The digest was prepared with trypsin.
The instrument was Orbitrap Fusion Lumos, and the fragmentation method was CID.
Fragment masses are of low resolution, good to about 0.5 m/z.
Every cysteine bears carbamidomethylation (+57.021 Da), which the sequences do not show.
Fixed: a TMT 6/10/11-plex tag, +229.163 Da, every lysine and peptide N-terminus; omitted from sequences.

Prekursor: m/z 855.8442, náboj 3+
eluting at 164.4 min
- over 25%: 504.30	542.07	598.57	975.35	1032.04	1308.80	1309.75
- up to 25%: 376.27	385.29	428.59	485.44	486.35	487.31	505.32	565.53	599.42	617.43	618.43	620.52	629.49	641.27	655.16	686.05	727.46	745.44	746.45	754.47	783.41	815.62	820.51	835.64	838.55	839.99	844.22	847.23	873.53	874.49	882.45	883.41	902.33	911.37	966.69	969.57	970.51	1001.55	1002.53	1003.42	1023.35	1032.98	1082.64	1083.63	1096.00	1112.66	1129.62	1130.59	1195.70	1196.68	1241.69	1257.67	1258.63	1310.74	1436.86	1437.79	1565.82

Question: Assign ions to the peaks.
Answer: y1 376.27; b6(2+) 485.44; y2-NH3 487.31; y2 504.30; y2+i 505.32; b7(2+) 542.07; y7(2+) 565.53; b8(2+) 598.57; y3 617.43; y3+i 618.43; y8(2+) 629.49; b9(2+) 655.16; y9(2+) 686.05; y4 745.44; y4+i 746.45; y5 873.53; y5+i 874.49; b13(2+) or y13-H2O(2+) 911.37; b6 969.57; b14(2+) or y14-H2O(2+) 975.35; y6 1001.55; y6+i 1002.53; b15(2+) 1032.04; b7 1082.64; b7+i 1083.63; y7-NH3 1112.66; y7 1129.62; b8 1195.70; b8+i 1196.68; y8 1257.67; y8+i 1258.63; b9 1308.80; b10 1436.86; b10+i 1437.79

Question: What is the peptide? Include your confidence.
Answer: QLQQELLLIQQQQQIQK
P(correct): 0.99

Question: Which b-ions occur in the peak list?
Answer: b6, b7, b8, b9, b10 and b15.